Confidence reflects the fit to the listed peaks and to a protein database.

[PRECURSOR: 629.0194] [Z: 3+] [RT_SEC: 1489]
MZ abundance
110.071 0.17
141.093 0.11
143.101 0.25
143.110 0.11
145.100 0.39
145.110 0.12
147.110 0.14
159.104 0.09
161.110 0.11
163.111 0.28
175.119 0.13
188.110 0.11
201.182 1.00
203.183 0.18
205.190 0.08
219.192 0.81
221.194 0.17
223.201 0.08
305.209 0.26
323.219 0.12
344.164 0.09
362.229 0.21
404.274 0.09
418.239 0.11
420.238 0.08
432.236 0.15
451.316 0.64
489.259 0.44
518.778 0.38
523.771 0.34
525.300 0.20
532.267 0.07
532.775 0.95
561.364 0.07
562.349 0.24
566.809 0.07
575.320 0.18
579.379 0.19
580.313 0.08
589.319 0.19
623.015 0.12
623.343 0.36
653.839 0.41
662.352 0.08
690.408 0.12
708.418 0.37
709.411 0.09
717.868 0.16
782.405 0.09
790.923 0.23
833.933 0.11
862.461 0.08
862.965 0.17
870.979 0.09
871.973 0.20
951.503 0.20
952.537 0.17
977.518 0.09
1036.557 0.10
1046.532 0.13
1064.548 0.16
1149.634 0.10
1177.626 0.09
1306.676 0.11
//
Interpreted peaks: {"451.316": "y1 +K[+304.2054]", "579.379": "y2 +Q", "708.418": "y3 +E", "432.236": "b4^2", "977.518": "b5 +N", "489.259": "b5^2", "1064.548": "b6 +S", "532.775": "b6^2", "1177.626": "b7 +I", "589.319": "b7^2", "1306.676": "b8 +E", "653.839": "b8^2", "717.868": "b9^2 +Q", "561.364": "y2-H2O", "562.349": "y2-NH3", "690.408": "y3-H2O", "1046.532": "b6-H2O", "523.771": "b6-H2O^2", "580.313": "b7-H2O^2", "1149.634": "a7", "623.015": "p-H2O^3", "623.343": "p-NH3^3"}
Candidate: [+304.2054]-RLC[+57.0215]ENSIEQK[+304.2054] - firm
Modifications: an iTRAQ 8-plex tag on the N-terminus, carbamidomethylation on C3 and an iTRAQ 8-plex tag on K10
Theoretical neutral mass: 1884.0349 Da
Precursor mass error: +0.8 ppm
Explained intensity: 42%
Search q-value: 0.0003
Organism: Penaeus vannamei
Residues the ladder does not order: R1-E4

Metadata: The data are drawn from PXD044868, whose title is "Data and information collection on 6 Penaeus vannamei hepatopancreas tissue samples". Derived from Penaeus vannamei. Sample details: material: hepatopancreas; treatment: white spot syndrome virus infection; time: 12 h post infection. Digested with trypsin. Spectrometer: Q Exactive HF.